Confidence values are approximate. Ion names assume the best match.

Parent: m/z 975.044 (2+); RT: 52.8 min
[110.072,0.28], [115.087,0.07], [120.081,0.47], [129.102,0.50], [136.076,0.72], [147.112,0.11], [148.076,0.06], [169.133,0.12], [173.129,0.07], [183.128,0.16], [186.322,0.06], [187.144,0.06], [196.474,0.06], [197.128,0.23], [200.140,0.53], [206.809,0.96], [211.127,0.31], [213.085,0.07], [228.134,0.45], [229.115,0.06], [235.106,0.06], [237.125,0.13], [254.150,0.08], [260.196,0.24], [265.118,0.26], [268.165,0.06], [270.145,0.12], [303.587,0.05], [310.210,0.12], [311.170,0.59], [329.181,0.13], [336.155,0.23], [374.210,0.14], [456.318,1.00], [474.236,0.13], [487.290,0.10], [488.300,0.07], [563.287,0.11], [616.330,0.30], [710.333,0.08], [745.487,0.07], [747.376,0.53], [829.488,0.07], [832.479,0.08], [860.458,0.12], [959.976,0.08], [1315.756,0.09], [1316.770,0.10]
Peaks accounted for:
147.112 → y1+ +K
260.196 → y2+ +I
456.318 → y4+ +PV
829.488 → y7+ +EMI
1315.756 → y11+
228.134 → b2+ +NL
329.181 → b3+ +T
563.287 → b5+ +YA
129.102 → y1-H2O+
311.170 → b3-H2O+
474.236 → b4-H2O+
200.140 → a2+
310.210 → internal-IPV
336.155 → internal-TYA
374.210 → internal-PLY
487.290 → internal-PLYL
616.330 → internal-PLYLE
747.376 → internal-PLYLEM
136.076 → Imm-Y
1316.770 → y11+ 13C
Call: NLTYAAPLYLEMIPVIK
Reliability: secure, 99%
Modified residues: none; Molecular formula: C93H149N19O24S; Calculated mass: 1948.0744 Da; Matched intensity: 59%; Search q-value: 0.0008; Protein match: DNA-directed RNA polymerase subunit beta (PF1564, Q8U0M3); Taxon: Pyrococcus furiosus; Precursor neutral mass: 1948.073 Da; Residues whose order the peaks leave open: N1-L2, Y4-A5, P7-L10, E11-I13, P14-V15

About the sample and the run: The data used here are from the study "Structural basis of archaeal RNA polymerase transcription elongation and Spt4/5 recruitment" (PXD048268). The sample comes from Pyrococcus furiosus. Recorded for this sample: material: His-tag affinity eluate from cell lysate; genotype: His-tagged rpoD (RNA polymerase subunit D); treatment: pulldown bait: His-tagged RNA polymerase; time: 12 hours growth; medium: half-strength SME with yeast extract, peptone, pyruvate; setting: 95 °C, anaerobic. The enzyme used for digestion was trypsin. Spectra from Q Exactive HF.